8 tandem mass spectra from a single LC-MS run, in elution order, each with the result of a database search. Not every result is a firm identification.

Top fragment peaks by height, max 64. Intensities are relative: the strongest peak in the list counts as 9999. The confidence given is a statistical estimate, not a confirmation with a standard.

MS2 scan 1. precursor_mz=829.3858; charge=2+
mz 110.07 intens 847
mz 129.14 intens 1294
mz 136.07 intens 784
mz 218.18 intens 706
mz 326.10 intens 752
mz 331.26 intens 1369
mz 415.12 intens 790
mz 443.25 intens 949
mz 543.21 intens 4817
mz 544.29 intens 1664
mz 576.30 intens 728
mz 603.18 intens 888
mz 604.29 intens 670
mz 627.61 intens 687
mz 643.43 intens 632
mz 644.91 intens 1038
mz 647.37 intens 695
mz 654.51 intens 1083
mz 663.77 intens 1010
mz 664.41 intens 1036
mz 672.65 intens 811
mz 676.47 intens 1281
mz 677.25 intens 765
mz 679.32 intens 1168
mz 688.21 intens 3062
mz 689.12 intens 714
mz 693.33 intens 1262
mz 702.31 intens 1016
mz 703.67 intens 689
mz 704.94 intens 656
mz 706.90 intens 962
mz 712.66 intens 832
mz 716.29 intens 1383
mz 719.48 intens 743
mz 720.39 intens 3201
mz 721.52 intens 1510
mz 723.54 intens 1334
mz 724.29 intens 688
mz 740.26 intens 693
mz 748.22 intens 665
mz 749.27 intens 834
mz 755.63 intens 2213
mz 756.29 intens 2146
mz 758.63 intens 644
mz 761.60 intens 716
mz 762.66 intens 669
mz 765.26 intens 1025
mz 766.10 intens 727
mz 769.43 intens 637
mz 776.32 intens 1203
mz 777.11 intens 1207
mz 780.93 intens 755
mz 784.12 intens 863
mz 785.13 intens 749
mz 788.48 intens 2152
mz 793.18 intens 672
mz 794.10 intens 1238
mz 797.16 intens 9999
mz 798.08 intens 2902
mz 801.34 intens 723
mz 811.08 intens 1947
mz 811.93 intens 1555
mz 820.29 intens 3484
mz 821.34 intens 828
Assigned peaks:
  110.07 H immonium
  129.14 y1-H2O
  218.18 y2
  331.26 y3
  415.12 a4
  443.25 b4
  543.21 y5
  544.29 y5 isotope
  603.18 b5
  676.47 y11^2+
  688.21 a6
  716.29 b6
  776.32 y7-H2O
  820.29 p-H2O^2+
Leading candidate: FASHC[Carbamidomethyl]LM[Oxidation]NHPDLAK with an M+1 precursor
P(correct): 0.99
Precursor neutral mass: 1656.757 Da (M+1 peak)

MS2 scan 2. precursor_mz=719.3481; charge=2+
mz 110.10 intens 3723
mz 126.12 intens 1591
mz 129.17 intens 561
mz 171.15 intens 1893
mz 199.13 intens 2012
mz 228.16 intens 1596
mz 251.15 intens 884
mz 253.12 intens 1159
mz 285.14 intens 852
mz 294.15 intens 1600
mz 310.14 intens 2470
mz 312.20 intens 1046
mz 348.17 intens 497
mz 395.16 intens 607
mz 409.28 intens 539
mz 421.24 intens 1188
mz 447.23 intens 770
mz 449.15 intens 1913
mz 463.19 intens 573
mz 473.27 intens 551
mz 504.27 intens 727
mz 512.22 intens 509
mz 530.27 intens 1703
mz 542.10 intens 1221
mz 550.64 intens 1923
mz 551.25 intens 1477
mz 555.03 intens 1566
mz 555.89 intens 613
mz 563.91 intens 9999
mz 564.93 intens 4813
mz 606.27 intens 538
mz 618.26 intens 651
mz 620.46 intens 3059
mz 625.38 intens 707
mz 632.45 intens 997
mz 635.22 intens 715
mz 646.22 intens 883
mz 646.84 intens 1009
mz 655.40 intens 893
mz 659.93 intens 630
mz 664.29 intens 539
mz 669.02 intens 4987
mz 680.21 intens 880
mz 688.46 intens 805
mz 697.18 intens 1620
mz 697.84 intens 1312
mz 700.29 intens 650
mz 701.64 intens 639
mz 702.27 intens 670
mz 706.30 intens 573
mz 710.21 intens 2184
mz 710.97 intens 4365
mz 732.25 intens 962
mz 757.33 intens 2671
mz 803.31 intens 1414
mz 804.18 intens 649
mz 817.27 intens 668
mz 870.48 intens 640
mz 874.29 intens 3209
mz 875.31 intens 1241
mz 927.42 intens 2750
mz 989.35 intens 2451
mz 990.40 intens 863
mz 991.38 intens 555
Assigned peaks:
  110.10 H immonium
  129.17 y1-H2O
  171.15 a2
  199.13 b2
  294.15 b3-H2O
  310.14 y2
  312.20 b3
  421.24 a4
  447.23 y3
  449.15 b4
  504.27 y4
  563.91 y10^2+
  618.26 y5
  620.46 y11^2+
  635.22 b6
  646.22 b12^2+
  669.02 y12^2+
  706.30 b7
  710.21 p-H2O^2+
  732.25 y6
  803.31 y7
  804.18 y7 isotope
  874.29 y8
  875.31 y8 isotope
  989.35 y9
  990.40 y9 isotope
  991.38 b10
Leading candidate: TPLHDAANNGHYK
P(correct): 0.99
Precursor neutral mass: 1436.682 Da | Peptide ends: one end was not made by the enzyme

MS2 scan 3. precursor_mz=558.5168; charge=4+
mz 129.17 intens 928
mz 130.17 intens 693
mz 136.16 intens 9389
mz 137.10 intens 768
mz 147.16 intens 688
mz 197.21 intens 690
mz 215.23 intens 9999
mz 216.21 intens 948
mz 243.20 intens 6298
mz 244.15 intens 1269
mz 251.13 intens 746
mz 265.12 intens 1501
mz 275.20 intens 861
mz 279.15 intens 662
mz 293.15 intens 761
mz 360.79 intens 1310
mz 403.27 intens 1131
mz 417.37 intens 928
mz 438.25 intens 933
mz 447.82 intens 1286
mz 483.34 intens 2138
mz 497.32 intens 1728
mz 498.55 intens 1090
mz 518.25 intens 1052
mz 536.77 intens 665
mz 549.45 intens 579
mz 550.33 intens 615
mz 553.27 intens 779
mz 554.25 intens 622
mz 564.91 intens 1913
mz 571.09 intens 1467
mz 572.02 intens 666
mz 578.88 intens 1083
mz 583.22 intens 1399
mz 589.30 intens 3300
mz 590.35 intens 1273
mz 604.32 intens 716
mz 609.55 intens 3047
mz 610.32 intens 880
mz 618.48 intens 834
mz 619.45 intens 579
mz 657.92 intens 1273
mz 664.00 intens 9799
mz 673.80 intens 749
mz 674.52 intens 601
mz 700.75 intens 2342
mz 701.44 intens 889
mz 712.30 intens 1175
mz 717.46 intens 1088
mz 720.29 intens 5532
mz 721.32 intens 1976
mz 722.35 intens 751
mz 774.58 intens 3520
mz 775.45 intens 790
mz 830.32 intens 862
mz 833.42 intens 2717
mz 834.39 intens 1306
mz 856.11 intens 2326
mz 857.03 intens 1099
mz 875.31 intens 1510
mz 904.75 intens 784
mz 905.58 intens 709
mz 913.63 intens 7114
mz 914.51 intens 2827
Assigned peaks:
  136.16 Y immonium
  147.16 y1
  215.23 a2
  243.20 b2
  275.20 y2
  360.79 y6^2+
  403.27 y3
  417.37 y7^2+
  518.25 y4
  589.30 y5
  590.35 y5 isotope
  609.55 y15^3+ or b10-H2O^2+
  618.48 b10^2+
  664.00 y16^3+
  673.80 y11^2+
  717.46 y12^2+
  720.29 y6
  721.32 y6 isotope
  774.58 y13^2+
  833.42 y7
  834.39 y7 isotope
  856.11 y14^2+
  913.63 y15^2+
Leading candidate: LEYN[Deamidated]YNSHNVYIMADKQK
P(correct): 0.45
Runners-up: LEYNYN[Deamidated]SHNVYIMADKQK (0.40); LEYNYNSHN[Deamidated]VYIMADKQK (0.10)
Precursor neutral mass: 2230.038 Da

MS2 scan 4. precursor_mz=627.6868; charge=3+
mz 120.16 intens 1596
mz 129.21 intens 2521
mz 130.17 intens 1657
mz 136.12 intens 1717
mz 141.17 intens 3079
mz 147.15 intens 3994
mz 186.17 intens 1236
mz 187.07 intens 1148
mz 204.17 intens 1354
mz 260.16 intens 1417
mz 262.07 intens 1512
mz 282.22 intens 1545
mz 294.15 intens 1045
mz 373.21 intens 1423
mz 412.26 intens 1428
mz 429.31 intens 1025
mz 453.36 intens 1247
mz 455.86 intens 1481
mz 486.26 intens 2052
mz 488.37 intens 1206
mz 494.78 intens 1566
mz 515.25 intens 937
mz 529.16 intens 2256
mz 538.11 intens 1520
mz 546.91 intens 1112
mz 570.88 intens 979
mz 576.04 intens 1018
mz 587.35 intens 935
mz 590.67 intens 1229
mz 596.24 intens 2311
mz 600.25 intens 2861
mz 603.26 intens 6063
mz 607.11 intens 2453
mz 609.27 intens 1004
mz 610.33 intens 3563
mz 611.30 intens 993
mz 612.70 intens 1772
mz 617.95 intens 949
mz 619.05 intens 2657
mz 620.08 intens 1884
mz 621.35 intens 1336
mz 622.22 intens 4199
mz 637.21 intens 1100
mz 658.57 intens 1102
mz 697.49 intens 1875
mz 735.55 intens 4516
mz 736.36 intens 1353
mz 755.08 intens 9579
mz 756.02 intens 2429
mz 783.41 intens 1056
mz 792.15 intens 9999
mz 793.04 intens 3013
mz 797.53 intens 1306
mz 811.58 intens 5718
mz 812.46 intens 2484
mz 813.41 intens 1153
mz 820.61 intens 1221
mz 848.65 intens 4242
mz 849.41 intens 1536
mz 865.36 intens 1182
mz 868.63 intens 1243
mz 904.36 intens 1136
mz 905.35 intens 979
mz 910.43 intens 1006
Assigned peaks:
  147.15 y1
  260.16 y2
  282.22 b2-NH3
  373.21 y3
  412.26 b3
  429.31 b7^2+
  486.26 b8^2+
  488.37 y4
  603.26 y5
  697.49 b12^2+
  735.55 y13^2+
  755.08 b13^2+
  792.15 y14^2+
  811.58 b14^2+
  848.65 y15^2+
  910.43 y8
Leading candidate: K[Carbamidomethyl]LLSSDRNPPIDDLIK
P(correct): 0.65
Runners-up: [Carbamidomethyl]-KLLSSDRNPPIDDLIK (0.25)
Precursor neutral mass: 1880.039 Da

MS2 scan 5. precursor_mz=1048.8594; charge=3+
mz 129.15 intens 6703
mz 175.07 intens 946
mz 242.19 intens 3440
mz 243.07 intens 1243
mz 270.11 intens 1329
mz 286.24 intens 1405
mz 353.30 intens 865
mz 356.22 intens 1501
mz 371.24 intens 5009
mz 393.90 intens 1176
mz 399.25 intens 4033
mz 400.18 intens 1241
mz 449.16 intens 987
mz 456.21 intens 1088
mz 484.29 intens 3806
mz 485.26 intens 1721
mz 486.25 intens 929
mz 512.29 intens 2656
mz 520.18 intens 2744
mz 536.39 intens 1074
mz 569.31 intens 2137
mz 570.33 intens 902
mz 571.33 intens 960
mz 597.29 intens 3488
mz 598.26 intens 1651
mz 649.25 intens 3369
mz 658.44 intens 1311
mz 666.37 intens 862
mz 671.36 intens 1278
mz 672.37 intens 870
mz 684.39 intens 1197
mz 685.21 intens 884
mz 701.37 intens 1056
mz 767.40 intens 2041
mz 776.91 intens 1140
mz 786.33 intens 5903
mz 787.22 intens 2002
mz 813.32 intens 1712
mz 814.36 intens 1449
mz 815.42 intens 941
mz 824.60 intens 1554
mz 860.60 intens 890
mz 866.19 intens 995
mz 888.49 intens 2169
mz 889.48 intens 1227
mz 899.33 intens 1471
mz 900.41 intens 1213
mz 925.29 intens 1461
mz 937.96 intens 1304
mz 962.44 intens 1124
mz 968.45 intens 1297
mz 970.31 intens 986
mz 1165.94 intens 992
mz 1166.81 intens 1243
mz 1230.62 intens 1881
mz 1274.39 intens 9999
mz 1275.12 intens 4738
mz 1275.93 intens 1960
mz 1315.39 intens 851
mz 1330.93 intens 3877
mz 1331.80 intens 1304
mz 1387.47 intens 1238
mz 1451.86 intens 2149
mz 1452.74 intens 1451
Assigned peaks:
  175.07 y1
  242.19 b2
  353.30 b3-H2O
  371.24 b3
  393.90 y6^2+
  449.16 y3
  484.29 b4
  520.18 y4
  536.39 y9^2+
  597.29 b5
  598.26 b5 isotope
  649.25 y5
  666.37 b6-H2O
  684.39 b6
  786.33 y6
  787.22 y6 isotope
  813.32 b7
  824.60 y14^2+
  888.49 y15^2+
  899.33 y7
  925.29 y25^3+
  937.96 y16^2+
  968.45 y26^3+
  970.31 y8
  1165.94 y21^2+
  1230.62 y22^2+
  1274.39 y23^2+
  1330.93 y24^2+
  1387.47 y25^2+
  1451.86 y26^2+
Leading candidate: IKELISEGADVNVKDFAGWTALHEAC[Carbamidomethyl]NR with an M+1 precursor
P(correct): 0.99
Precursor neutral mass: 3143.556 Da (M+1 peak)

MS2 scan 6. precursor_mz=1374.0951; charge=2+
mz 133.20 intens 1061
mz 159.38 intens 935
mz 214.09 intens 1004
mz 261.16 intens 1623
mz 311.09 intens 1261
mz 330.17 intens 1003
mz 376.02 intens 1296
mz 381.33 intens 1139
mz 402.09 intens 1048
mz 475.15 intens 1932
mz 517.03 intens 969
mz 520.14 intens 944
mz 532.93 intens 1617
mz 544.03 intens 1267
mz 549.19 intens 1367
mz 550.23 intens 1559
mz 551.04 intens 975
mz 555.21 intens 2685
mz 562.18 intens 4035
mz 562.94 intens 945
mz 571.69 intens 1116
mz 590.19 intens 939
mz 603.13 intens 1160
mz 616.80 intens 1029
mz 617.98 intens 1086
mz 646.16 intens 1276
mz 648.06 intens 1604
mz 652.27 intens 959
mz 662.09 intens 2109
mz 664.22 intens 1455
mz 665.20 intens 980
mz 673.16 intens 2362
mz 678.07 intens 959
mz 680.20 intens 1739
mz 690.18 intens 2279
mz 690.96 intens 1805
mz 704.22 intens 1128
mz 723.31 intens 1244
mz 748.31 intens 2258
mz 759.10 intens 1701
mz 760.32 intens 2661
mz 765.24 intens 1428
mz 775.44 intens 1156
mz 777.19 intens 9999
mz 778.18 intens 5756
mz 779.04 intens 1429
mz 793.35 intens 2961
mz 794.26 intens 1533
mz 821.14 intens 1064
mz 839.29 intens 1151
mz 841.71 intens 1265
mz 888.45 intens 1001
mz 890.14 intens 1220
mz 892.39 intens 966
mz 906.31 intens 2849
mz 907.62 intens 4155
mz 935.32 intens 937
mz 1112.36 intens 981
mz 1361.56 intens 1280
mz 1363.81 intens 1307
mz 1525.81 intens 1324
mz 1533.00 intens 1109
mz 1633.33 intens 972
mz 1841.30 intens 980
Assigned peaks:
  261.16 y2
  402.09 b4-H2O
  549.19 b5-H2O
  562.18 y5
  652.27 a6
  662.09 b6-H2O
  673.16 y6-NH3
  680.20 b6
  690.18 y6
  760.32 y7-NH3
  765.24 a7
  775.44 b7-H2O
  777.19 y7
  778.18 y7 isotope
  793.35 b7
  794.26 b7 isotope
  890.14 b8-H2O
  906.31 y8
  1361.56 y12
Leading candidate: SAC[Carbamidomethyl]TM[Oxidation]LLDSEVYNMPLESQGDENK
P(correct): 0.90
Precursor neutral mass: 2746.176 Da | Peptide ends: one end was not made by the enzyme

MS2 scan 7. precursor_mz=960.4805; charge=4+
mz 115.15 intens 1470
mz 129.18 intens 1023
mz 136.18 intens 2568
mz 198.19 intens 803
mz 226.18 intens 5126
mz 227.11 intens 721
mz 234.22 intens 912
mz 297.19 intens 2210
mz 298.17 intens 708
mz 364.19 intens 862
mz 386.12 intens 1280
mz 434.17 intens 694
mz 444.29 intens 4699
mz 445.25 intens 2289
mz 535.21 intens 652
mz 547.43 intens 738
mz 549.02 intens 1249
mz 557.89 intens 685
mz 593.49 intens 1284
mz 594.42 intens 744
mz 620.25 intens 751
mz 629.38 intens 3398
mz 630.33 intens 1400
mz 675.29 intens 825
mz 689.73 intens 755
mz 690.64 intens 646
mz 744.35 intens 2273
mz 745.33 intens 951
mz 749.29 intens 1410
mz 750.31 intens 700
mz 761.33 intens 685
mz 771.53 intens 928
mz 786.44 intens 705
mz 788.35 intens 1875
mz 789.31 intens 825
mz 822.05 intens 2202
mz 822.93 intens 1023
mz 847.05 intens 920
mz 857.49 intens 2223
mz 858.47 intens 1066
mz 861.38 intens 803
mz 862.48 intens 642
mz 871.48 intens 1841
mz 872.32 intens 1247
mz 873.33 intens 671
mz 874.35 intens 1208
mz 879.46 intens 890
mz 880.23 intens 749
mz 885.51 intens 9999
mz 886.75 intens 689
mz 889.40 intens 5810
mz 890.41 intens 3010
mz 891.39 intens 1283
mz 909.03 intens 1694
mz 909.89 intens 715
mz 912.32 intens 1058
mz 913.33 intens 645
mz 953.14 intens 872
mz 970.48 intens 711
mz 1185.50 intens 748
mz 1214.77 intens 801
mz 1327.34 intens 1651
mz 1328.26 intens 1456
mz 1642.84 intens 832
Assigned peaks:
  136.18 Y immonium
  234.22 y2
  444.29 y4
  557.89 b9^2+
  593.49 b10^2+
  629.38 y6
  630.33 y6 isotope
  675.29 b5
  689.73 y13^2+
  744.35 y7
  745.33 y7 isotope
  771.53 y14^2+
  788.35 b6
  789.31 b6 isotope
  822.05 y15^2+
  857.49 y8
  858.47 y8 isotope
  861.38 a7
  871.48 y16^2+ or b7-H2O
  885.51 y23^3+
  889.40 b7
  890.41 b7 isotope
  909.03 y24^3+
  953.14 y17^2+
  970.48 y9
  1185.50 b10
  1214.77 y21^2+
  1327.34 y23^2+
  1642.84 y15
Leading candidate: KILC[Carbamidomethyl]C[Carbamidomethyl]ITPQAPQC[Carbamidomethyl]YAEYVTYTGSYLLDGKPLSK with an M+1 precursor
P(correct): 0.99
Precursor neutral mass: 3837.893 Da (M+1 peak)

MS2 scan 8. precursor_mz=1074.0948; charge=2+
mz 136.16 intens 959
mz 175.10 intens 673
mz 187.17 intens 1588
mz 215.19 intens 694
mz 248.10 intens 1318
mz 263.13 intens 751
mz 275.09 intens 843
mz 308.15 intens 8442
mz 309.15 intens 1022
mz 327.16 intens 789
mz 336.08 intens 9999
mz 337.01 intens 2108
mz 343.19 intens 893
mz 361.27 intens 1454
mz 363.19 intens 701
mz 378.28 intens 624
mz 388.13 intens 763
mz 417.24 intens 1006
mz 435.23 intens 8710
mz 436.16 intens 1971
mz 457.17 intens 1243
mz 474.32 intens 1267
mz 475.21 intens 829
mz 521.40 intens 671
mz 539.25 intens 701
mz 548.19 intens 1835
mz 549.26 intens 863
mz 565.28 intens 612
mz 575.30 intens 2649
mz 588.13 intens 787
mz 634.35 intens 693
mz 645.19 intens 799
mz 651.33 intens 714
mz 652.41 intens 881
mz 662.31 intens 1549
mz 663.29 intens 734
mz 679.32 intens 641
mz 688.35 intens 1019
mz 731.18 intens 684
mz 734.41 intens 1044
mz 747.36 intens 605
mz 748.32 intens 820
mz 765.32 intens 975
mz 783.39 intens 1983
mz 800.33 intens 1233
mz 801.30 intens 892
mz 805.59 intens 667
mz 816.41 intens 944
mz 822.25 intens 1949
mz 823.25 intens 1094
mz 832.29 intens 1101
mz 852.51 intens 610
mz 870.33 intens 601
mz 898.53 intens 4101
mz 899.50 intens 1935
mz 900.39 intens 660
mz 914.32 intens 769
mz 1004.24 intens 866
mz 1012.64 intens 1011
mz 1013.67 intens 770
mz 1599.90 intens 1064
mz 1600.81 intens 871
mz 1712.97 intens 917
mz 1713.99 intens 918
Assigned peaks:
  136.16 Y immonium
  248.10 y2
  308.15 a2
  336.08 b2
  343.19 y3-H2O
  361.27 y3
  417.24 b3-H2O
  435.23 b3
  436.16 b3 isotope
  457.17 y4-NH3
  474.32 y4
  548.19 b4
  549.26 b4 isotope
  575.30 y5
  634.35 a5
  645.19 b5-NH3
  662.31 b5
  688.35 y6
  734.41 y13-H2O^2+
  783.39 y7-H2O
  800.33 y14^2+
  822.25 b6
  823.25 b6 isotope
  898.53 y8
  899.50 y8 isotope
  1012.64 y9
  1013.67 y9 isotope
  1599.90 y14
  1600.81 y14 isotope
  1712.97 y15
  1713.99 y15 isotope
Leading candidate: [Carbamidomethyl]-DYVLNC[Carbamidomethyl]SILNPLLTLLTK
P(correct): 0.70
Precursor neutral mass: 2146.175 Da

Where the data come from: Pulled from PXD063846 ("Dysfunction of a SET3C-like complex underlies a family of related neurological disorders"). The specimen is from Mus musculus. Sample details: material: cells; treatment: bait: wild-type EGFP-ANKRD11. Digestion protease: trypsin. Peptide fragmentation: HCD. Fragment m/z values are accurate only to about 0.5.